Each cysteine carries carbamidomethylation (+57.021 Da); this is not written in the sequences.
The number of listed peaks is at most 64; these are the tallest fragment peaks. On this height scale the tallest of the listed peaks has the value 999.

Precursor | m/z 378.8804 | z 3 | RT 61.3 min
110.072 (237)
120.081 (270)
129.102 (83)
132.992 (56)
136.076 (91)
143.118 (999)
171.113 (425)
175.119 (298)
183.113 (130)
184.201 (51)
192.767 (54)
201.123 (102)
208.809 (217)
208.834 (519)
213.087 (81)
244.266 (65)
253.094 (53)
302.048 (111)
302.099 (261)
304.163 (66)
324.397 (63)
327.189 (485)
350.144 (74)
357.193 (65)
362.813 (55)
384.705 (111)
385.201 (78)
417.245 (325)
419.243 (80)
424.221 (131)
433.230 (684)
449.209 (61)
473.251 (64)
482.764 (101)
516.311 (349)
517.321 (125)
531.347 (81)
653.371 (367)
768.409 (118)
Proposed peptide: GLVPDHVLER - secure, 99%
Modifications: none
Matched intensity: 65%
Cleavages seen: 8 of 9
Organism: Liquorilactobacillus hordei
Measured neutral mass: 1133.619 Da
Residues the ladder does not order: G1-L2
Matched peaks:
110.072: Imm-H
143.118: a2
171.113: b2
175.119: y1
213.087: int(PD)
253.094: int(DH)
304.163: y2
327.189: y5(2+)
350.144: int(PDH)
384.705: y6(2+)
417.245: y3
424.221: y7-18(2+)
433.230: y7(2+)
482.764: y8(2+)
516.311: y4
653.371: y5
768.409: y6

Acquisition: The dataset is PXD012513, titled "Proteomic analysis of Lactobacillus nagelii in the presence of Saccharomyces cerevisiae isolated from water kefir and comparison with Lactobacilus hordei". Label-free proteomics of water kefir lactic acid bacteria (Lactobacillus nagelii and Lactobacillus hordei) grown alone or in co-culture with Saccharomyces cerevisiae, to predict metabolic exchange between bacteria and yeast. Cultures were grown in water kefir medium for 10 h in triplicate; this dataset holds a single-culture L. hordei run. Sample details: organism: Liquorilactobacillus hordei; strain: TMW 1.1822; material: whole culture cells; treatment: none (single culture); time: 10 hour; medium: water kefir medium. Proteolytic enzyme: trypsin. Mass spectrometer: Q Exactive HF. Fragmentation method: HCD.